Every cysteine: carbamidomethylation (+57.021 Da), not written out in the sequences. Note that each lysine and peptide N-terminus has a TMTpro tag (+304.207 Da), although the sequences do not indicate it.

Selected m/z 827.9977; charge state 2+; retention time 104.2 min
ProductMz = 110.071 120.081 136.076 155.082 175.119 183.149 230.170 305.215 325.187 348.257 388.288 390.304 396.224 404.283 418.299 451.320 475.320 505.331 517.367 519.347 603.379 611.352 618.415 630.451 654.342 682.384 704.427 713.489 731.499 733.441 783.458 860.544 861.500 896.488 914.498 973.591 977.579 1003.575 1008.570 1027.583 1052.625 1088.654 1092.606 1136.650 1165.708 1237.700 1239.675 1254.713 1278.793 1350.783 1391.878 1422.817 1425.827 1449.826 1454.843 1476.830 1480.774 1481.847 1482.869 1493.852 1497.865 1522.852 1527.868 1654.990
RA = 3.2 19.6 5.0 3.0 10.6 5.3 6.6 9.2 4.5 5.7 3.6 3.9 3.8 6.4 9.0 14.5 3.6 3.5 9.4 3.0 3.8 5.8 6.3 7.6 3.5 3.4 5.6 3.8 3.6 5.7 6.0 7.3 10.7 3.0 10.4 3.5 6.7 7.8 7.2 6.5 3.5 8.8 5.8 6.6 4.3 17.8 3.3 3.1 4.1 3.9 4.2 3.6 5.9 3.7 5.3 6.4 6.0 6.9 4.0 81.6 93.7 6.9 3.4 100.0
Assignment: LTYTMILNLLR
Reliability: 0.90
Other candidates: -
Mods: only the fixed ones
Monoisotopic mass: 1653.9812 Da
Share of listed intensity explained: 31%
Measured neutral mass: 1653.981 Da
Order not shown by the fragments: L7-N8
Assigned peaks: 136.076 = Imm-Y, 175.119 = y1, 305.215 = cleaved tag, 390.304 = a1, 418.299 = b1, 519.347 = b2, 783.458 = b4, 896.488 = b5-H2O, 914.498 = b5, 973.591 = y8, 1027.583 = b6, 1136.650 = y9, 1237.700 = y10, 1254.713 = b8, 1654.990 = p
Likely also present: DKAELILPNGQEVDIPISYLTSVSSLIVWHPANPAEK (6+, m/z 826.96): 451.320 = y1, 1052.625 = b4, 1165.708 = b5, 1278.793 = b6, 1391.878 = b7

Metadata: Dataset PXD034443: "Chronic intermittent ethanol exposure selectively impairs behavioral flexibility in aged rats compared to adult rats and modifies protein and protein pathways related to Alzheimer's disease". Species sampled: Rattus norvegicus. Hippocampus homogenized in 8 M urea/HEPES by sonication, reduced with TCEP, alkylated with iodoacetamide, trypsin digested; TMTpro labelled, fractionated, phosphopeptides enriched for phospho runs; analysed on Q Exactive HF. Digestion protease: trypsin. The instrument was Q Exactive HF.